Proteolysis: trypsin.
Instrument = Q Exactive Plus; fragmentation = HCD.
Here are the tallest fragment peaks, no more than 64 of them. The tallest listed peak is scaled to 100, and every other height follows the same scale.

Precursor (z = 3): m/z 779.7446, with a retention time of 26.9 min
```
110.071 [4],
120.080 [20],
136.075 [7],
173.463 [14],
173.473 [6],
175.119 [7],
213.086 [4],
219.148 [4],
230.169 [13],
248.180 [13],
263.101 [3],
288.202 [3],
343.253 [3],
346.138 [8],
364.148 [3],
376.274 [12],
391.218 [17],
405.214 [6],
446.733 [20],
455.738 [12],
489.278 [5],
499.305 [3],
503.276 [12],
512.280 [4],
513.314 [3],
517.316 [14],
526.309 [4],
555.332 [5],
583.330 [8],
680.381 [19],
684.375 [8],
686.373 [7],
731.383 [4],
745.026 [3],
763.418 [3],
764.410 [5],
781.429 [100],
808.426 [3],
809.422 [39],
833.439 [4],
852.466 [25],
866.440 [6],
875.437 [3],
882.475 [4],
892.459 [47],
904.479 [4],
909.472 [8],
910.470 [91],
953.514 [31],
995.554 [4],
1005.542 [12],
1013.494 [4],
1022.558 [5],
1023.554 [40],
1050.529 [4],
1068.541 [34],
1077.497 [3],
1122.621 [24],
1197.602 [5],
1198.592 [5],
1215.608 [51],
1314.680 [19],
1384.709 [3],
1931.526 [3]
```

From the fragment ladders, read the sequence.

The precursor is at m/z 779.7446, its charge is 3+, and its neutral mass is 2336.212 Da.

Here is the y series, read from the C-terminus and starting from water plus a proton (19.018):
y1 175.119: +156.101 = R
y2 288.202: +113.083 = L/I
y4 526.309: +238.107 = a gap consistent with H + T
y5 583.330: +57.021 = G
y6 684.375: +101.045 = T
y7 781.429: +97.054 = P
y8 852.466: +71.037 = A
y9 953.514: +101.048 = T
y10 1068.541: +115.027 = D
y11 1215.608: +147.067 = F
y12 1314.680: +99.072 = V
Intact peptide (MH+) less the final y ion: 1022.54 = a gap (residues unknown)

b ladder, starting at 1.007 for a proton, read from the N-terminus:
b? 517.316: +516.309 = a gap consistent with M + R, or T + W, after taking off the terminal +229.16
b? 680.381: +163.065 = Y
b? 809.422: +129.041 = E
b? 910.470: +101.048 = T
b? 1023.554: +113.084 = L/I
b? 1122.621: +99.067 = V
b? 1384.709: +262.088 = a gap consistent with D + F, or M + M

What the steps support is [516.309]YETLVFDTAPTG[238.107]LR; they leave the rest open. L stands for leucine or isoleucine, which have the same mass.

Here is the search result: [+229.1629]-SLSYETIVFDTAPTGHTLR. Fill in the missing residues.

- [+229.1629]-SLS: calculated 516.311, observed 516.309
- HT: calculated 238.107, observed 238.107
Whole peptide: calculated 2336.222 Da, measured 2336.212.

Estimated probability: 99%
Ions assigned:
175.119: y1
288.202: y2
526.309: y4
583.330: y5
684.375: y6
781.429: y7
391.218: y7++
852.466: y8
953.514: y9
1068.541: y10
1215.608: y11
1314.680: y12
517.316: b3
680.381: b4
809.422: b5
910.470: b6
1023.554: b7
1122.621: b8
1384.709: b10
763.418: y7-H2O
764.410: y7-NH3
1050.529: y10-H2O
1197.602: y11-H2O
1198.592: y11-NH3
499.305: b3-H2O
892.459: b6-H2O
1005.542: b7-H2O
882.475: a6
995.554: a7
263.101: int. FD
346.138: int. FDT-H2O
364.148: int. FDT
110.071: imm H
120.080: imm F
136.075: imm Y
230.169: intact tag